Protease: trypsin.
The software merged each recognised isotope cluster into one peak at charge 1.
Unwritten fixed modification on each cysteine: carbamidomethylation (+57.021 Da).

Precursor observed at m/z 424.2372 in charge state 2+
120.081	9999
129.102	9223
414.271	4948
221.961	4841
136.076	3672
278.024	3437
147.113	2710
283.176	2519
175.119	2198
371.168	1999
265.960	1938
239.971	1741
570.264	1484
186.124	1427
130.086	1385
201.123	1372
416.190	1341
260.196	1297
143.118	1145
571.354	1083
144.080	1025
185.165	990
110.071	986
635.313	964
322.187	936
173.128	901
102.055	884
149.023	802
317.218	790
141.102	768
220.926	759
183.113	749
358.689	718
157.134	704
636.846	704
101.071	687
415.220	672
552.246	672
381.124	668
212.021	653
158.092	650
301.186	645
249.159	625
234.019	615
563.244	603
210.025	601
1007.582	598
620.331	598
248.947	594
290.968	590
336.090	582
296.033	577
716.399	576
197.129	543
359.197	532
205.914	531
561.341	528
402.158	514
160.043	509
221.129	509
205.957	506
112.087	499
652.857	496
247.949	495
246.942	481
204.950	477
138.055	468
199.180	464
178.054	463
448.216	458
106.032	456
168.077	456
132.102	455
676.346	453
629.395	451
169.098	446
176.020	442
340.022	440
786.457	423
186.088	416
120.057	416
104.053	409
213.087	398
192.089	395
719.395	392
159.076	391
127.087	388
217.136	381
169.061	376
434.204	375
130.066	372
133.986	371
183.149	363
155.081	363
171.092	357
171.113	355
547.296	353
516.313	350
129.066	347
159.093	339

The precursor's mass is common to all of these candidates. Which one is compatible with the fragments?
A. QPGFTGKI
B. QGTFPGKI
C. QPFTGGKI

B, that is, QGTFPGKI. Series b and y, matched ions: 6 for A, 8 for B and 5 for C.

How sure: confident, 99%
Ions assigned:
- imm(F), 120.081
- y4, 414.271
- PGK internal, 283.176
- b6-H2O, 570.264
- b4-H2O, 416.190
- y2, 260.196
- y3, 317.218
- b7++, 358.689
- a1, 101.071
- a2, 158.092
- y5, 561.341
- b2-H2O, 168.077
- y1, 132.102
- b2, 186.088
- b2-NH3, 169.061
- b4, 434.204